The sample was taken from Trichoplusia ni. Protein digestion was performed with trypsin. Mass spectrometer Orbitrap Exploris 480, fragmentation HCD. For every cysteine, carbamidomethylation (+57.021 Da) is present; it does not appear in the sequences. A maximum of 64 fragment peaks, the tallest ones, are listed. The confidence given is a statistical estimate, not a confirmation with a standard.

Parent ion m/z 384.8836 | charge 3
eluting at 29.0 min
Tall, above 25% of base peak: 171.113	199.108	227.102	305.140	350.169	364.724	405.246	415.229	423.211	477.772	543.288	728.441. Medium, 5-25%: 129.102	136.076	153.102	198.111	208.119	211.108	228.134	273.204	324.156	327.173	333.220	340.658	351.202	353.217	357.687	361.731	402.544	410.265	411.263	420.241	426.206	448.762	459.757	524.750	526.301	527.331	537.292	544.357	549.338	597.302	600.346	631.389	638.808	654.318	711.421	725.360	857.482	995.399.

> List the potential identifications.
#1 TPPEPSQLRK: near certain

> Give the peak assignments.
728.441  y6
199.108  b2
171.113  a2
364.724  y6++
477.772  y8++
631.389  y5
129.102  y1-H2O
351.202  y9+++
857.482  y7
526.301  y9++
420.241  y7-H2O++
711.421  y6-NH3
324.156  internal PPE
527.331  y4-NH3
544.357  y4